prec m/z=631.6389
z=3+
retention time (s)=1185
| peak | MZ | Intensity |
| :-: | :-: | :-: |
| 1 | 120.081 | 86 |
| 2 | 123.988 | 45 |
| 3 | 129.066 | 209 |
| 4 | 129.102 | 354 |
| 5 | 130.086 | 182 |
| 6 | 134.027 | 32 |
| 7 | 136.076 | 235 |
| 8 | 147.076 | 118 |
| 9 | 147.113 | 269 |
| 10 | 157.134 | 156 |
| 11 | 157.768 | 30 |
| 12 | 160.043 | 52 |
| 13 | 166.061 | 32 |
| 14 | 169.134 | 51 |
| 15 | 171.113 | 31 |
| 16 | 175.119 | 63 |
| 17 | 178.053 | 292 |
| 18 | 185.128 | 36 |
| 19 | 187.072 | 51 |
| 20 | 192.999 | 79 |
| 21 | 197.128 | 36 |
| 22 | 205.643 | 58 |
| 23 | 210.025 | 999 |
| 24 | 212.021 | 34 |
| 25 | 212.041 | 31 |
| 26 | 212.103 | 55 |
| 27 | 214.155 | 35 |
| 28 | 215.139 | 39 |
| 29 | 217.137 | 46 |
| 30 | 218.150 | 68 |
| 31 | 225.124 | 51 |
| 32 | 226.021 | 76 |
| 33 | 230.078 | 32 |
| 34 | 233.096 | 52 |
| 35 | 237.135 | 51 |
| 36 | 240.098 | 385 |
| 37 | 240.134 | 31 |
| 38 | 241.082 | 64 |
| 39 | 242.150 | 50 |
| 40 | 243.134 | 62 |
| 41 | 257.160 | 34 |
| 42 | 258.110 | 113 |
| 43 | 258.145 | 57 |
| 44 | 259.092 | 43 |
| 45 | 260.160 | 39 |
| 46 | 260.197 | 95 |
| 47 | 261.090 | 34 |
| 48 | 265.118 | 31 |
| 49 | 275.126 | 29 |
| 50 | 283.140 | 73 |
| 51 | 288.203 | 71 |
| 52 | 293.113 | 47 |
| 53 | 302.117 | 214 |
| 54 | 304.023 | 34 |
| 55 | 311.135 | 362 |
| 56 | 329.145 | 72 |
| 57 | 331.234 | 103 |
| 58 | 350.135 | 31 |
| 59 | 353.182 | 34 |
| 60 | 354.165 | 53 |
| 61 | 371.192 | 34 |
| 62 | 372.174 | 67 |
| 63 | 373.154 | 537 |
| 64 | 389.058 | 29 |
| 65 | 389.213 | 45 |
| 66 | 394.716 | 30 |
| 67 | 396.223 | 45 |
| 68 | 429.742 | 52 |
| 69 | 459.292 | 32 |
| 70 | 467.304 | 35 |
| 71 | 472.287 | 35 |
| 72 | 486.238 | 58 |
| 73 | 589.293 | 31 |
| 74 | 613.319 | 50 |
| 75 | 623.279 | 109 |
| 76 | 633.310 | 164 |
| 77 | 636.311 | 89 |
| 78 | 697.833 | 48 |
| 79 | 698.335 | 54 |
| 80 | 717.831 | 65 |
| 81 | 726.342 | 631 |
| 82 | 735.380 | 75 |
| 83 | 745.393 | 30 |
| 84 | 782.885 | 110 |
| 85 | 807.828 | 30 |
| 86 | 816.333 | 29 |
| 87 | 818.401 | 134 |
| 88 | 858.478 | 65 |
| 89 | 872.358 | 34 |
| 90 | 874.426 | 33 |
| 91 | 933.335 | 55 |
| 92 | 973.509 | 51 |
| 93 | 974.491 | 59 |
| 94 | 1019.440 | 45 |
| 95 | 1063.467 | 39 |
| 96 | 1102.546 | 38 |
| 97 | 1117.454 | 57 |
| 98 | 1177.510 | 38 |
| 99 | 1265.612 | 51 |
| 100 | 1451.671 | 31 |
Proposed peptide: EQAIGEYEDLRAENQK
Conf.: firm
Runners-up: none
Matched intensity: 41%
Cleavages seen: 12 of 15
Protein match: Shootin-1 (SHTN1, A0MZ66)
Organism: Homo sapiens
What each peak is: 147.11 [y_1], 389.21 [y_3], 589.29 [y_5], 745.39 [y_6], 858.48 [y_7], 429.74 [y_7++], 973.51 [y_8], 1102.55 [y_9], 1265.61 [y_10], 633.31 [y_10++], 697.83 [y_11++], 1451.67 [y_12], 726.34 [y_12++], 782.89 [y_13++], 818.40 [y_14++], 258.11 [b_2], 329.15 [b_3], 129.10 [y_1-H2O], 130.09 [y_1-NH3], 257.16 [y_2-H2O], 258.15 [y_2-NH3], 717.83 [y_12-NH3++], 240.10 [b_2-H2O], 241.08 [b_2-NH3], 311.14 [b_3-H2O], 242.15 [internal-AIG], 350.14 [internal-GEY], 371.19 [internal-AIGE], 136.08 [imm. Y], 698.34 [y_11++ isotope]

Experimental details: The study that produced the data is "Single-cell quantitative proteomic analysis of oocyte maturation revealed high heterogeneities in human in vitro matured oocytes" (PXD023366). Organism of origin: Homo sapiens. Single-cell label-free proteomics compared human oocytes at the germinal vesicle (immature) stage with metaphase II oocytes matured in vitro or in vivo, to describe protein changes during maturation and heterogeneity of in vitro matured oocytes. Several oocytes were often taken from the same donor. Experimental condition: material: oocyte (single cell); time: metaphase II; treatment: in vitro maturation. Protease for the digest: trypsin. Note that the data were acquired on Q Exactive HF with HCD fragmentation.